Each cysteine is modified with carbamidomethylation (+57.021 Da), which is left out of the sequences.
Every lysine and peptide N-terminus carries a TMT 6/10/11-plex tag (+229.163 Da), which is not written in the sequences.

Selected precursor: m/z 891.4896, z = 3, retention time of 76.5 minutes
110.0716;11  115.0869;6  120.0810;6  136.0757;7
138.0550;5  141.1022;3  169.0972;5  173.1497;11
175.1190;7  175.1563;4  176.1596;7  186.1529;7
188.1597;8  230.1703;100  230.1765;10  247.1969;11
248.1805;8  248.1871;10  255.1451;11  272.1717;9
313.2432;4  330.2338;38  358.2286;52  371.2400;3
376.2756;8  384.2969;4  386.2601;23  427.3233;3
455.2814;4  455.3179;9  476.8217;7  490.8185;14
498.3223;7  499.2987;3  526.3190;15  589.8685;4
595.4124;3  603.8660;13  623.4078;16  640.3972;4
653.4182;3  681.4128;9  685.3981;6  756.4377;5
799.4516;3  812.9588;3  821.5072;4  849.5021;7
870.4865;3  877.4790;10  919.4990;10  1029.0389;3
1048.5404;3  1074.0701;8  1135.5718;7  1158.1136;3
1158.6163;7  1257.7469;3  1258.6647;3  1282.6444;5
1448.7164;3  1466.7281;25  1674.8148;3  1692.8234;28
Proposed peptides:
1. QPAPKPEPSFSEYASVQVPR (99%)
PTMs: only the fixed ones
Formula: C116[13C]8H192N28[15N]2O35
Matched intensity: 73%
Bonds covered: 15 of 19
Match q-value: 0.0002
From protein: Tyrosine-protein phosphatase non-receptor type substrate 1 (SIRPA, P78324)
Organism: Homo sapiens
Neutral mass: 2671.447 Da
Order not shown by the fragments: P4-K5, P6-E7, P8-S9, S15-V16
Peaks accounted for:
| m/z | ion |
|---|---|
| 120.0810 | F immonium |
| 136.0757 | Y immonium |
| 141.1022 | int. PA-CO |
| 169.0972 | int. PA |
| 175.1190 | y1 |
| 230.1703 | whole tag |
| 255.1451 | y2-NH3 |
| 272.1717 | y2 |
| 330.2338 | a1 |
| 358.2286 | b1 |
| 371.2400 | y3 |
| 427.3233 | int. PK-CO |
| 455.2814 | b2 |
| 455.3179 | int. PK |
| 490.8185 | b5++ |
| 498.3223 | a3 |
| 499.2987 | y4 |
| 526.3190 | b3 |
| 603.8660 | b7++ |
| 623.4078 | int. PAPK |
| 681.4128 | int. PKPE |
| 685.3981 | y6 |
| 756.4377 | y7 |
| 812.9588 | b11++ |
| 849.5021 | int. PAPKPE |
| 877.4790 | b12++ |
| 919.4990 | y8 |
| 1029.0389 | b15-H2O++ |
| 1048.5404 | y9 |
| 1074.0701 | y17++ |
| 1135.5718 | y10 |
| 1158.1136 | y19++ |
| 1158.6163 | y19++ 13C |
| 1282.6444 | y11 |
| 1448.7164 | y13-H2O |
| 1466.7281 | y13 |
| 1674.8148 | y15-H2O |
| 1692.8234 | y15 |

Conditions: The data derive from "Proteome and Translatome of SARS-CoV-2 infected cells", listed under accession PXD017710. Taxon: Homo sapiens. Enzyme used for proteolysis: trypsin. Acquisition: HCD on Q Exactive HF.